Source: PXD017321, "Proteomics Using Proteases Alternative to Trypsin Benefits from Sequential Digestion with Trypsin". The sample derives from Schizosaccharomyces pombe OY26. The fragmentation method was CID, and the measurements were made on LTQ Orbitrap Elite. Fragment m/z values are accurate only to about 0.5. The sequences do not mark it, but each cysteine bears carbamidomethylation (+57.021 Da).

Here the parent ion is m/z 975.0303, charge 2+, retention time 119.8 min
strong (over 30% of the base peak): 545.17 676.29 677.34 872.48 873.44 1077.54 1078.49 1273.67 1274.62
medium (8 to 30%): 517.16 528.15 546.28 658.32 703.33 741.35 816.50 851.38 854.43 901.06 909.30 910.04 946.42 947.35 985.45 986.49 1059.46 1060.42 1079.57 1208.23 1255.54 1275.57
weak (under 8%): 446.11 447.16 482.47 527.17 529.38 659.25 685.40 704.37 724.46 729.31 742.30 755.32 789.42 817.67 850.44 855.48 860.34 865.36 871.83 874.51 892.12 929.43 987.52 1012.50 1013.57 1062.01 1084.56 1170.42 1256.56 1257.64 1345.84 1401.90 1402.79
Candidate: NFGTKGPYVLPVPSFNVL
Probability: 99%
Other candidates: none close
Chemical formula: C94H141N21O24
Error: +0.1 ppm
Share of listed intensity explained: 61%
Bond coverage: 5 of 17
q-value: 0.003
Source protein: Enolase 1-1 (eno101, P40370)
Position in protein: 137-154
Neutral mass: 1948.046 Da
Termini: one end was not made by the enzyme
Fragment annotation:
658.32: y_6-H2O
676.29: y_6
677.34: y_6+i
685.40: b_7-NH3
854.43: y_8-H2O
865.36: b_8
872.48: y_8
873.44: y_8+i
946.42: b_9-H2O
947.35: b_9-H2O+i
985.45: y_9
1059.46: b_10-H2O
1060.42: b_10-H2O+i
1077.54: b_10
1078.49: b_10+i
1084.56: y_10
1273.67: b_12
1274.62: b_12+i
1401.90: y_13
1402.79: y_13+i